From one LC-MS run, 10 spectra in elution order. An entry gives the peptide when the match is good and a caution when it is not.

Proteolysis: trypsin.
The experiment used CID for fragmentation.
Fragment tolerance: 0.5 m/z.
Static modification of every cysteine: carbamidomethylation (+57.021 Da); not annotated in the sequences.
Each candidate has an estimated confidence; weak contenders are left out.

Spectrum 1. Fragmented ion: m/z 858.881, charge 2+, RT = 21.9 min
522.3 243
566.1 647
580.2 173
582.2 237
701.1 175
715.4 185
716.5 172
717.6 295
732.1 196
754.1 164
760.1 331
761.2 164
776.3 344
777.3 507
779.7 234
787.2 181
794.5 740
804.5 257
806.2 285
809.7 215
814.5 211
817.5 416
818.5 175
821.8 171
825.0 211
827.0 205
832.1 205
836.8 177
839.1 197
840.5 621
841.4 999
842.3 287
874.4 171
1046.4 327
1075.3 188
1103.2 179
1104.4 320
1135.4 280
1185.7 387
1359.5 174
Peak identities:
y8 817.5
y7 760.1
y11 1046.4
y5-H2O 522.3
b11-NH3 1103.2
y8 iso1 818.5
b14-NH3 1359.5
y6-NH3 580.2
y9 874.4
y7 iso1 761.2
Assignment: GQENNQGDGGYGQAPPK
Assignment confidence: strong, 90%
Other contenders: none
Measured neutral mass: 1715.747 Da
Residues the ladder does not order: G1-Q6, G7-D8, Y11-K17

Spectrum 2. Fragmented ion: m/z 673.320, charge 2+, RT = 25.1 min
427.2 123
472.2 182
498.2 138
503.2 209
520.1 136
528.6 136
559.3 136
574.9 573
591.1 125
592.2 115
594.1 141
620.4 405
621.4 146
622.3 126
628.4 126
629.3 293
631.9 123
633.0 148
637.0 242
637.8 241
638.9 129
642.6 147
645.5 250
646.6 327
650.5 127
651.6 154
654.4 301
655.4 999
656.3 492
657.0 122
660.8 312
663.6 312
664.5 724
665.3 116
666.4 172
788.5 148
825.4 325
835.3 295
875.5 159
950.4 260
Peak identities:
b7 655.4
parent-H2O^2 664.5
b7 iso1 656.3
b9-H2O 825.4
y9 835.3
y10 950.4
y13^2 637.8
y5 503.2
Assignment: APNLDGSTSEGAAR
Assignment confidence: strong, 90%
Other contenders: none
Measured neutral mass: 1344.625 Da
Residues the ladder does not order: P2-L4, G6-S7, T8-S9, E10-R14

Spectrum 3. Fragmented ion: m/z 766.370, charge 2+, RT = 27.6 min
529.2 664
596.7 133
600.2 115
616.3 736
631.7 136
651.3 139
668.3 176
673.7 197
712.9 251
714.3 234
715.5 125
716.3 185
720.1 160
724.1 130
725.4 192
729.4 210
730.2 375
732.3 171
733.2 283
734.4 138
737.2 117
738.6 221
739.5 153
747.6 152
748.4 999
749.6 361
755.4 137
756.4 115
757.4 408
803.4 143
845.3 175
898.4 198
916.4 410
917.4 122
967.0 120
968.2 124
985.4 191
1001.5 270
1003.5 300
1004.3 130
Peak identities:
y5 616.3
y4 529.2
b9 916.4
parent-H2O^2 757.4
b10 1003.5
y9 1001.5
y6 729.4
b9-H2O 898.4
b10-H2O 985.4
b8 803.4
b10 iso1 1004.3
b9 iso1 917.4
b6-H2O 600.2
Assignment: SVDTQSGQLSPQER
Assignment confidence: strong, 90%
Other contenders: none
Measured neutral mass: 1530.725 Da
Residues the ladder does not order: S1-Q5, S6-Q8, P11-R14

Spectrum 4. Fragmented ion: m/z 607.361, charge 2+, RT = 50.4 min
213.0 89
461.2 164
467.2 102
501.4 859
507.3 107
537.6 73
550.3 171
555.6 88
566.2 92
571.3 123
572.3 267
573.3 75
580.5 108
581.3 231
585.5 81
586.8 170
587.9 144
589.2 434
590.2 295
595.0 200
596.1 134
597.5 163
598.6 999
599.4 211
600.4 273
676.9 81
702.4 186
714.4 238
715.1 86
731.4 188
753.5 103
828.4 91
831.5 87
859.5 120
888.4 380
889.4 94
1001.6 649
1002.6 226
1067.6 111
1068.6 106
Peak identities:
parent-H2O^2 598.6
y10^2 501.4
y10 1001.6
y6 589.2
y9 888.4
y6-NH3 572.3
y10 iso1 1002.6
y7 702.4
y5 461.2
y6-H2O 571.3
b11 1067.6
b7 753.5
y9 iso1 889.4
b2 213.0
y8 831.5
y6-NH3 iso1 573.3
Assignment: LVLGELQSAGVK
Assignment confidence: very strong, 99%
Other contenders: none
Measured neutral mass: 1212.707 Da
Residues the ladder does not order: L1-V2, S8-V11

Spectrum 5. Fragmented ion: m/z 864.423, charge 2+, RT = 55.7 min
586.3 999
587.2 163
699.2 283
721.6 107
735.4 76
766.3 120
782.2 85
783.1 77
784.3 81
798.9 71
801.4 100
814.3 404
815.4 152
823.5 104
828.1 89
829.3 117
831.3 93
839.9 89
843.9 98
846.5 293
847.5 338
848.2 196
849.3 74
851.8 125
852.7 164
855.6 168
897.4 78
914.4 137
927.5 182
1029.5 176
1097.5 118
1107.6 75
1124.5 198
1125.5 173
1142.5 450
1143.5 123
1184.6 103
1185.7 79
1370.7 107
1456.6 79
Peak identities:
y5 586.3
b12 1142.5
y7 814.3
y6 699.2
b12-H2O 1124.5
y8 927.5
b11 1029.5
parent-H2O^2 855.6
y5 iso1 587.2
y7 iso1 815.4
b10 914.4
b12 iso1 1143.5
y10 1097.5
y13 1370.7
y11 1184.6
b9 801.4
b9-NH3 784.3
b15 1456.6
y11 iso1 1185.7
b10-NH3 897.4
y14^2 735.4
Assignment: SGNVGESGLIDLPGCPR
Assignment confidence: very strong, 99%
Other contenders: none
Measured neutral mass: 1726.831 Da
Residues the ladder does not order: S1-N3, G5-E6, G8-L9, P13-C15, P16-R17

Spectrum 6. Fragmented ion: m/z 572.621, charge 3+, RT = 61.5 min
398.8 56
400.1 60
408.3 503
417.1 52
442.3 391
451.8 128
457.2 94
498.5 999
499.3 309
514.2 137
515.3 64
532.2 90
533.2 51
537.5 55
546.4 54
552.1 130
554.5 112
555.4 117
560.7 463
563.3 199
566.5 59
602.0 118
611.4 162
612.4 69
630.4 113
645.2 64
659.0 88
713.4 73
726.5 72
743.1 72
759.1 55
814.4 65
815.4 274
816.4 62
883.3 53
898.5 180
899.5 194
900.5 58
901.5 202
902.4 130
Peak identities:
y9^2 408.3
b8-H2O^2 442.3
y9 815.4
b8 901.5
y6 514.2
y10^2 451.8
b11^2 602.0
b12^2 630.4
y5 457.2
b13^2 659.0
b6 713.4
b15^2 743.1
b7 814.4
y6 iso1 515.3
y9 iso1 816.4
Assignment: HIDFSLTSPFGGGPAGR
Assignment confidence: very strong, 99%
Other contenders: none
Measured neutral mass: 1714.841 Da
Residues the ladder does not order: H1-L6, P9-G11, P14-A15, G16-R17

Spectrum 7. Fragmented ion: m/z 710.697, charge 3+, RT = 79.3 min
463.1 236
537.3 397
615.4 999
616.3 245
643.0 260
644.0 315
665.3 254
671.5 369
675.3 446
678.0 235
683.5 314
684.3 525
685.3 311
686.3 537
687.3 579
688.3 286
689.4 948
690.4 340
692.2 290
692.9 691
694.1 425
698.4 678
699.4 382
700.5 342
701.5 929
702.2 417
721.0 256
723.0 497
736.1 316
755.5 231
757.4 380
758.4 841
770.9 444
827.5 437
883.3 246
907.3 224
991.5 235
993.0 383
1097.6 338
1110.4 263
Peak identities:
y6 615.4
b14^2 758.4
b12^2 687.3
y7 686.3
b13^2 723.0
y8 757.4
b10 1097.6
y6 iso1 616.3
y17^2 or b17^2 907.3
Assignment: GFLSSDTYIIFEAAPNSGIK
Assignment confidence: strong, 90%
Other contenders: none
Measured neutral mass: 2129.069 Da
Residues the ladder does not order: G1-I10, F11-E12, P15-K20

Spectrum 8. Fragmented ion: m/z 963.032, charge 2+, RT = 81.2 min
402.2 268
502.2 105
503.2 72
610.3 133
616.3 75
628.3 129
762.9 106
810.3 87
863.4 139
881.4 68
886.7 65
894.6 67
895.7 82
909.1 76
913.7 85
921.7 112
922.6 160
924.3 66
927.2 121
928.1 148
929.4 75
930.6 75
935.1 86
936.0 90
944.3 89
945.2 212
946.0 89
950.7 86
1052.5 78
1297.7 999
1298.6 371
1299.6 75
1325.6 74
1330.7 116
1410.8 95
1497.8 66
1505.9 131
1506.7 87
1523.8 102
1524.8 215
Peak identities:
y13 1297.7
y13 iso1 1298.6
y4 402.2
b7-H2O 610.3
b16-H2O 1505.9
b7 628.3
b16 1523.8
y14 or b15 1410.8
b16-H2O iso1 1506.7
y15 1497.8
Assignment: LGGVTSLPDLADALSIPASK
Assignment confidence: weak, 60%
Other contenders: none of these - weak, 40%
Measured neutral mass: 1924.049 Da

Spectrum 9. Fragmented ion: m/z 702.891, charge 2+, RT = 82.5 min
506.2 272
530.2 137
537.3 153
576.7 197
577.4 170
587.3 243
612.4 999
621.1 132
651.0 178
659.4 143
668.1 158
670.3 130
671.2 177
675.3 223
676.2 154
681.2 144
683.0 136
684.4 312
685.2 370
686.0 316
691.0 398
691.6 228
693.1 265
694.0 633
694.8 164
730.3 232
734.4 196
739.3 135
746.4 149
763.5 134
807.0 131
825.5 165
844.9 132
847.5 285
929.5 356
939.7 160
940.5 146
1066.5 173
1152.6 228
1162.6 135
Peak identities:
parent-H2O^2 694.0
y7 847.5
y5 587.3
y6 734.4
b6 671.2
y4 or a5 530.2
y10 1162.6
Assignment: LEDSIIFGLLER
Assignment confidence: strong, 90%
Other contenders: none
Measured neutral mass: 1403.767 Da
Residues the ladder does not order: L1-E2, D3-I5, G8-R12

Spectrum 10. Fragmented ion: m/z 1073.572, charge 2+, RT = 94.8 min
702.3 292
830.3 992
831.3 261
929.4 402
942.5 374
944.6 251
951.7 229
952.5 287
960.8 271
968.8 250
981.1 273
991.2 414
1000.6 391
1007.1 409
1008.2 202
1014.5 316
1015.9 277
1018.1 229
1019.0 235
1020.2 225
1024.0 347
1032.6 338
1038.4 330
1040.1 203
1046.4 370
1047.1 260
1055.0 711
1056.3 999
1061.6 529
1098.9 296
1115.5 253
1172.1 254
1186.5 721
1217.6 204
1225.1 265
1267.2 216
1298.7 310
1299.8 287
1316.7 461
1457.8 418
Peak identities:
y8 830.3
y12 1186.5
b13 1316.7
y15 1457.8
y9 929.4
y10 1000.6
b9-H2O 942.5
y6 702.3
y8 iso1 831.3
y11 1115.5
b12 1217.6
Assignment: ILYDALGTLADAVGAELNQAK
Assignment confidence: strong, 90%
Other contenders: none
Measured neutral mass: 2145.129 Da
Residues the ladder does not order: I1-L6, G7-L9, G14-A15, E16-K21